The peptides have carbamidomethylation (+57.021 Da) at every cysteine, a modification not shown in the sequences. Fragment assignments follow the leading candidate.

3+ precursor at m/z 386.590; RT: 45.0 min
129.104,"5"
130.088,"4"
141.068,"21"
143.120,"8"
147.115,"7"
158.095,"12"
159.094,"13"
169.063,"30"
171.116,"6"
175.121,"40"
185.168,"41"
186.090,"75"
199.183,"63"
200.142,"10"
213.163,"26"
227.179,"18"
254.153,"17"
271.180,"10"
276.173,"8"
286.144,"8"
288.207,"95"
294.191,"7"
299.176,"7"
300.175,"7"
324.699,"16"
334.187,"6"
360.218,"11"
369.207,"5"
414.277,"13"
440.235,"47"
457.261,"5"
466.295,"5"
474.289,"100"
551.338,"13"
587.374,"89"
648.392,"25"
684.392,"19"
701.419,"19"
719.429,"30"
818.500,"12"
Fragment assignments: y1-H2O at 129.104, y1-NH3 at 130.088, y1 at 147.115, a2 at 199.183, b2 at 227.179, y5²⁺ at 276.173, y6²⁺ at 324.699, y7²⁺ at 360.218, y4 at 414.277, y9²⁺ at 466.295, y5 at 551.338, y6 at 648.392, y7 at 719.429, y8 at 818.500
Matches:
1. LILVAPHGPLK [99%]
Monoisotopic mass: 1156.7332 Da
Backbone bonds with an ion: 7 of 10
Protein: Glycosyl transferase family 1 domain-containing protein (CNY62_04685, A0A1D2LXV5)
Protein's organism: Brochothrix thermosphacta
Stretches of unproven order: G8-L10

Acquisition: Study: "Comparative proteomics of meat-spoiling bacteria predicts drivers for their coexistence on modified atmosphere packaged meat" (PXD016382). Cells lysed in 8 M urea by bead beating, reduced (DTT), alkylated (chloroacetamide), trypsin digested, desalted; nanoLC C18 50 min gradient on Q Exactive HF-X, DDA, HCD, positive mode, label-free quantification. Protein cleavage by trypsin. Measured on Q Exactive HF-X (HCD).